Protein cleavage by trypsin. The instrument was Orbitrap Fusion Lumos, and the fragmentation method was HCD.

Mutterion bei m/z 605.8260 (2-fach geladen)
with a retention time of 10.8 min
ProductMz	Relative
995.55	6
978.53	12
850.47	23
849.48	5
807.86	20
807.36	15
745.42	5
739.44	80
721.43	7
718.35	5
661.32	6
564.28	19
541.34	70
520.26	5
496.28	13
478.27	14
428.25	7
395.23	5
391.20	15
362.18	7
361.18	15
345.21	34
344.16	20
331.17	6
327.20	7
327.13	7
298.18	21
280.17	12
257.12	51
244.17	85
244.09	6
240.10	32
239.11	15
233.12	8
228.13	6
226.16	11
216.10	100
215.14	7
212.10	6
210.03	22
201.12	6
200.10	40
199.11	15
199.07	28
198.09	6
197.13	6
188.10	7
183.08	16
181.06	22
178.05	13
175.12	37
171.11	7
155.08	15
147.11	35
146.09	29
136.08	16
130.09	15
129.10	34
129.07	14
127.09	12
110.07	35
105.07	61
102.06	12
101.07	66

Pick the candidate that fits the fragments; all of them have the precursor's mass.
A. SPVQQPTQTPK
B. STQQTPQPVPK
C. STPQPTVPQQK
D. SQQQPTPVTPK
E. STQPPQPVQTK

D
Count of matched b and y ions: 3 for A, 2 for B, 1 for C, 8 for D and 1 for E.

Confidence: almost certain
Identified fragments:
147.11: y1
244.17: y2
345.21: y3
541.34: y5
739.44: y7
995.55: y9
216.10: b2
344.16: b3
129.10: y1-H2O
130.09: y1-NH3
226.16: y2-H2O
327.20: y3-H2O
721.43: y7-H2O
849.48: y8-H2O
850.47: y8-NH3
978.53: y9-NH3
198.09: b2-H2O
199.07: b2-NH3
327.13: b3-NH3
188.10: a2
171.11: internal-PT-CO
197.13: internal-PV
199.11: internal-PT
201.12: internal-VT
257.12: internal-QQ
280.17: internal-TPV-H2O
298.18: internal-TPV
395.23: internal-PTPV
496.28: internal-PTPVT
101.07: Q immonium